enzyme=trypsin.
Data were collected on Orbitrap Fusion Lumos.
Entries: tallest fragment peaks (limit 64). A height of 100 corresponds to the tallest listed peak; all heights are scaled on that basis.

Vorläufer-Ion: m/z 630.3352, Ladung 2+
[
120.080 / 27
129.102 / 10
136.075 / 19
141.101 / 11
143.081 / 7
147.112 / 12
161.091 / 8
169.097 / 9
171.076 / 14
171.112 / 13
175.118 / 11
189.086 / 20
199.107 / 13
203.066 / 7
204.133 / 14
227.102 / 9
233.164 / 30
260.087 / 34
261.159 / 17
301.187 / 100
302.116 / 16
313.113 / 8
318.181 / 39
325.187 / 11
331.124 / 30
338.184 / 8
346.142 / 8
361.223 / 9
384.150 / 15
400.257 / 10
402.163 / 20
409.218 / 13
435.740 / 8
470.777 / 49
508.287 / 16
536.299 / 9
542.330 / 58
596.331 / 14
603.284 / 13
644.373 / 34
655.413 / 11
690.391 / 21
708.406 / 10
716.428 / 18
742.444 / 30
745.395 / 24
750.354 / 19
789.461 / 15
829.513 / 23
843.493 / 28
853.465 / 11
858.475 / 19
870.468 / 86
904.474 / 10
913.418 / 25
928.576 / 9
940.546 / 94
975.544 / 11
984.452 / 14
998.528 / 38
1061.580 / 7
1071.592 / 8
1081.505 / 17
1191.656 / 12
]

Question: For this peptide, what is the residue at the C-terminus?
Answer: Lysine (K).

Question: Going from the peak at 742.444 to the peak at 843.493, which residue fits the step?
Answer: The difference is 101.049, which corresponds to threonine (T), residue mass 101.048.

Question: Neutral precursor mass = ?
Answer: Applying (m/z − 1.00728) × 2 yields 1258.656 Da.

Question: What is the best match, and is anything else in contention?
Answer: STMPTSLPNLAK - 0.99

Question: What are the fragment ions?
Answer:
y1-H2O+: 129.102
y1+: 147.112
a2+: 161.091
b2-H2O+: 171.076
b2+: 189.086
b3-H2O+: 302.116
internal LPN: 325.187
y9++: 470.777
y10++: 536.299
y5+: 542.330
y6+: 655.413
y7+: 742.444
y8+: 843.493
y9+: 940.546
y10+: 1071.592